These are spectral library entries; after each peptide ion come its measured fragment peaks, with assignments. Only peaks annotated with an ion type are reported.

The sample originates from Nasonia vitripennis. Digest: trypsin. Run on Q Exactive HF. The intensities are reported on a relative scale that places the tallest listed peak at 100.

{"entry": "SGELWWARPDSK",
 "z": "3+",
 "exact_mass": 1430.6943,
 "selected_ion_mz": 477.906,
 "mz": [102.055, 117.066, 129.102, 130.086, 145.060, 147.112, 159.091, 216.134, 234.144, 274.102, 337.183, 430.221, 446.220, 514.747, 523.261, 579.804, 602.322, 672.838, 673.356, 812.375, 841.426, 859.440, 1045.512],
 "intensity": [31, 26, 100, 30, 42, 50, 59, 10, 52, 32, 4, 5, 5, 4, 32, 14, 4, 4, 36, 19, 5, 47, 10],
 "annotation": ["imm E", "a2", "y1-H2O", "y1-NH3", "b2", "y1", "imm W", "y2-H2O", "y2", "b3", "y6^2", "y7^2", "y4", "y8-NH3^2", "y8^2", "y9^2", "y5", "y11^2", "y6", "b7-H2O", "y7-H2O", "y7", "y8"]}
Confidence: 99%

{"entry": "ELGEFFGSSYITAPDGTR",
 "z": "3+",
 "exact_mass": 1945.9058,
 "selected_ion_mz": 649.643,
 "mz": [136.075, 141.065, 145.096, 159.076, 173.091, 175.118, 187.071, 215.138, 225.122, 243.133, 256.092, 270.144, 273.137, 274.101, 300.154, 333.187, 334.138, 411.185, 429.199, 448.215, 528.239, 545.266, 558.253, 576.261, 616.302, 705.326, 717.350, 723.333, 762.337, 830.435, 849.372, 936.406, 954.425, 993.495, 1099.465],
 "intensity": [50, 12, 5, 6, 4, 9, 22, 20, 8, 7, 26, 6, 26, 26, 8, 46, 9, 13, 5, 8, 4, 90, 12, 5, 36, 5, 100, 2, 4, 23, 4, 10, 6, 9, 6],
 "annotation": ["imm Y", "internal GT-H2O", "internal TA-CO", "internal GT", "internal TA", "y1", "internal GE", "a2", "b2-H2O", "b2", "internal DGT-H2O", "internal TAP", "y5^2", "internal DGT", "b3", "y3", "internal GEF", "b4-H2O", "b4", "y4", "y5-NH3", "y5", "b5-H2O", "b5", "y6", "b6-H2O", "y7", "b6", "b7-H2O", "y8", "b8-H2O", "b9-H2O", "b9", "y9", "b10-H2O"]}
Confidence: 99%

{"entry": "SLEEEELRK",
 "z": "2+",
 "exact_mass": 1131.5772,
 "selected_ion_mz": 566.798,
 "mz": [84.045, 84.081, 86.097, 102.055, 112.087, 129.102, 130.086, 147.113, 173.128, 201.123, 259.093, 302.170, 330.164, 416.296, 457.734, 466.740, 523.283, 545.337, 557.785, 674.386, 803.428, 914.453, 915.434, 932.464],
 "intensity": [9, 23, 35, 10, 3, 61, 15, 33, 100, 52, 3, 3, 3, 8, 16, 16, 4, 8, 9, 14, 26, 4, 3, 43],
 "annotation": ["imm E-H2O", "imm K-NH3", "imm L/I", "imm E", "imm R-NH3", "y1-H2O", "y1-NH3", "y1", "a2", "b2", "internal EE", "a3", "b3", "y3", "y7-H2O^2", "y7^2", "y8^2", "y4", "precursor-H2O^2", "y5", "y6", "y7-H2O", "y7-NH3", "y7"]}
Confidence: 99%

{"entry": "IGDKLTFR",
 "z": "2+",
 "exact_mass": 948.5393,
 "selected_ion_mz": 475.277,
 "mz": [84.081, 86.097, 88.039, 120.081, 143.117, 171.112, 175.118, 197.127, 199.106, 215.138, 244.129, 286.138, 301.148, 322.184, 332.709, 390.222, 409.724, 414.233, 418.734, 423.233, 466.268, 509.305, 527.316, 536.319, 664.412, 779.434, 836.460],
 "intensity": [23, 100, 3, 9, 6, 7, 12, 1, 3, 2, 4, 3, 3, 3, 8, 5, 3, 3, 29, 11, 3, 1, 1, 23, 9, 3, 10],
 "annotation": ["imm K-NH3", "imm L/I", "imm D", "imm F", "a2", "b2", "y1", "internal LT-H2O", "b4-NH3^2", "internal LT", "internal DK", "b3", "internal GDK", "y2", "y5^2", "y6^2", "y7-H2O^2", "b4", "y7^2", "y3", "precursor-H2O^2", "b5-H2O", "b5", "y4", "y5", "y6", "y7"]}
Confidence: 99%

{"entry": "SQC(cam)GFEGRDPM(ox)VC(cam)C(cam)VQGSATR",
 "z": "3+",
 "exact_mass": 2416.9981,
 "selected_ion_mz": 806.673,
 "mz": [175.119, 188.102, 198.087, 199.071, 216.097, 218.060, 245.095, 321.066, 347.200, 365.127, 376.126, 420.133, 433.146, 434.236, 491.256, 519.719, 602.283, 619.314, 632.747, 641.246, 659.303, 682.273, 691.302, 718.385, 855.377, 878.414, 887.895, 910.889, 919.900, 922.388, 961.429, 989.943, 993.429, 1013.428, 1021.943, 1037.402, 1038.438, 1069.964, 1071.945, 1092.966, 1093.451, 1101.959, 1137.510, 1317.591, 1380.574, 1381.592],
 "intensity": [9, 4, 5, 11, 85, 9, 5, 3, 3, 5, 21, 3, 3, 5, 39, 5, 4, 57, 3, 4, 9, 3, 19, 24, 46, 43, 15, 3, 28, 5, 12, 39, 18, 8, 64, 26, 66, 71, 4, 5, 12, 100, 24, 11, 5, 19],
 "annotation": ["y1", "a2", "b2-H2O", "b2-NH3", "b2", "internal C(cam)G", "internal PM(ox)", "internal C(cam)C(cam)", "y3", "internal C(cam)GF", "b3", "internal VC(cam)C(cam)", "b4", "y4", "y5", "y9^2", "y6-NH3", "y6", "b11-NH3^2", "b11^2", "y12-CH4SO^2", "b12-NH3^2", "y12^2", "y7", "y15^2", "y8", "y16-CH4SO^2", "y16-H2O^2", "y16^2", "b8", "y17-CH4SO^2", "y18-CH4SO^2", "y17^2", "y18-NH3^2", "y18^2", "b9", "y9", "y19-CH4SO^2", "b19^2", "y19-H2O^2", "y19-NH3^2", "y19^2", "y10", "y12-CH4SO", "b12", "y12"]}
Confidence: 99%